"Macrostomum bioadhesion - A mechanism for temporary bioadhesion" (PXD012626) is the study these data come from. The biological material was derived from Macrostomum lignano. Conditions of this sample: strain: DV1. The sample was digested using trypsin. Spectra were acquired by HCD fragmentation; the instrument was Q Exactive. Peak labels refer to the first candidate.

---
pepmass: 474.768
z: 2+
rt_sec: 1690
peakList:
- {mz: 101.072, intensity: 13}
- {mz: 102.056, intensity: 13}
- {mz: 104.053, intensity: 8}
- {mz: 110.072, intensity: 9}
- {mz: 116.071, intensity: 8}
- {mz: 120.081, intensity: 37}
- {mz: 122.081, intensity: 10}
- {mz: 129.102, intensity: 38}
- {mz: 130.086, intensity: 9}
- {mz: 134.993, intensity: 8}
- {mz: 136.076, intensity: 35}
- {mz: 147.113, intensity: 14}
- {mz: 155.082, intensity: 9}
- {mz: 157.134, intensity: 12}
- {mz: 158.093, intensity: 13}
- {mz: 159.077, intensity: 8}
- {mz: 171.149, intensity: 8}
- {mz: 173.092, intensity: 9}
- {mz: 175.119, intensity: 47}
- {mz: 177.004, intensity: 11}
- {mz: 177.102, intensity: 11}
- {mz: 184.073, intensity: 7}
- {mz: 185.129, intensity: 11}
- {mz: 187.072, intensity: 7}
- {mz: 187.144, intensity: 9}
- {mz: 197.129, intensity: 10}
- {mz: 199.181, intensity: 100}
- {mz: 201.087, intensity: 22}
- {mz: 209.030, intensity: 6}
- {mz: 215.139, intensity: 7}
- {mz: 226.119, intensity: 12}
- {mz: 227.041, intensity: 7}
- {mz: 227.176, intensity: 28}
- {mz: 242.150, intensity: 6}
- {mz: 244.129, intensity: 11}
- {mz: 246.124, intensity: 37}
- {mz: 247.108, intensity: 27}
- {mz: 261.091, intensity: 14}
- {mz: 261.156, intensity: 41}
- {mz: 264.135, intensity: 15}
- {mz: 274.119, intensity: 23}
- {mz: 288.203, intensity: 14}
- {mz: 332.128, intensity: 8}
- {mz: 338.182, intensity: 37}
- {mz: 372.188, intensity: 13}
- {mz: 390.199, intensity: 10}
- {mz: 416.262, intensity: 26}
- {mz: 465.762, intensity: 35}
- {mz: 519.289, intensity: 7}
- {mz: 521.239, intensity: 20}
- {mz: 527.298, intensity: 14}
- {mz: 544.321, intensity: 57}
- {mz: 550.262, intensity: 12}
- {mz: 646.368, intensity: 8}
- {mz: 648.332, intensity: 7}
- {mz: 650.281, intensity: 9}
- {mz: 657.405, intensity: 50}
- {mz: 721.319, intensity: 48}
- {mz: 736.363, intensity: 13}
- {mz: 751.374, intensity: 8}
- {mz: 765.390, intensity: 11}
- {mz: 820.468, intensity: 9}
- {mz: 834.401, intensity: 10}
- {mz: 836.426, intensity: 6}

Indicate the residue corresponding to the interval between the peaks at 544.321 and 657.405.
The spacing of 113.084 matches leucine or isoleucine (L/I), whose residue mass is 113.084.

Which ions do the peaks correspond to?
101.072 a1, 136.076 imm Y, 158.093 y1-NH3, 175.119 y1, 264.135 a2, 274.119 b2-H2O, 288.203 y2, 416.262 y3, 465.762 precursor-H2O++, 527.298 y4-NH3, 544.321 y4, 657.405 y5, 820.468 y6

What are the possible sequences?
QYIQQLR (highly likely) / QYLQQLR (less likely) / QYLQQIR (less likely)
The I/L forms fit the peaks equally well.
Further peaks fit a co-eluting peptide: LLAEMENK [z=2] - 147.113 y1, 227.176 b2, 261.156 y2, 390.199 y3, 521.239 y4, 650.281 y5, 721.319 y6, 834.401 y7